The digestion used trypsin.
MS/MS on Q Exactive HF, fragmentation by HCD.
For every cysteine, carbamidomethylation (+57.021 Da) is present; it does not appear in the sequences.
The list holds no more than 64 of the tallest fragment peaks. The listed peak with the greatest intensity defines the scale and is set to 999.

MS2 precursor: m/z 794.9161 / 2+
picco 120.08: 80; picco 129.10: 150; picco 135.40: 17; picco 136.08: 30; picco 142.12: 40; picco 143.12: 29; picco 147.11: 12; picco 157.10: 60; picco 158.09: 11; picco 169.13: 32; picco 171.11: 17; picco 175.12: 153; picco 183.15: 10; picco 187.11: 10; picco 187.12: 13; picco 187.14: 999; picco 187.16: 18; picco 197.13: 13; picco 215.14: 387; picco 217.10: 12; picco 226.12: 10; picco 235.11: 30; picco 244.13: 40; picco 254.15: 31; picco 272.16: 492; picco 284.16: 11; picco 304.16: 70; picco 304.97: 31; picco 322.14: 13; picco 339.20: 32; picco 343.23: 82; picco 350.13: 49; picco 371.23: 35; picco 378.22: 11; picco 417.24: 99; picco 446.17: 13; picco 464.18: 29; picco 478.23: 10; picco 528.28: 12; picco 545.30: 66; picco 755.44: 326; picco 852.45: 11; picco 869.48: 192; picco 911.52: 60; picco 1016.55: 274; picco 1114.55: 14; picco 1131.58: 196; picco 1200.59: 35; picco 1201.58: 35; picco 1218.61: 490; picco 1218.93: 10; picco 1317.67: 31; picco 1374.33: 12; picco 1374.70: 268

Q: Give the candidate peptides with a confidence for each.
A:
#1 TIGVSN(deam)FNPLQIER, probability 99%

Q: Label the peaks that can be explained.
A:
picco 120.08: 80 immonium F; picco 129.10: 150 int(GV-CO); picco 135.40: 17 ?; picco 136.08: 30 ?; picco 142.12: 40 ?; picco 143.12: 29 int(IG-CO); picco 147.11: 12 ?; picco 157.10: 60 int(GV); picco 158.09: 11 y1-NH3; picco 169.13: 32 ?; picco 171.11: 17 int(IG); picco 175.12: 153 y1; picco 183.15: 10 ?; picco 187.11: 10 ?; picco 187.12: 13 ?; picco 187.14: 999 a2; picco 187.16: 18 ?; picco 197.13: 13 b2-H2O; picco 215.14: 387 b2; picco 217.10: 12 ?; picco 226.12: 10 int(GVS-H2O); picco 235.11: 30 ?; picco 244.13: 40 int(GVS); picco 254.15: 31 b3-H2O; picco 272.16: 492 b3; picco 284.16: 11 ?; picco 304.16: 70 y2; picco 304.97: 31 ?; picco 322.14: 13 ?; picco 339.20: 32 int(PLQ); picco 343.23: 82 a4; picco 350.13: 49 int(SN(deam)F); picco 371.23: 35 b4; picco 378.22: 11 ?; picco 417.24: 99 y3; picco 446.17: 13 ?; picco 464.18: 29 int(SN(deam)FN); picco 478.23: 10 ?; picco 528.28: 12 y4-NH3; picco 545.30: 66 y4; picco 755.44: 326 y6; picco 852.45: 11 ?; picco 869.48: 192 y7; picco 911.52: 60 ?; picco 1016.55: 274 y8; picco 1114.55: 14 y9-NH3; picco 1131.58: 196 y9; picco 1200.59: 35 y10-H2O; picco 1201.58: 35 y10-NH3; picco 1218.61: 490 y10; picco 1218.93: 10 ?; picco 1317.67: 31 y11; picco 1374.33: 12 ?; picco 1374.70: 268 y12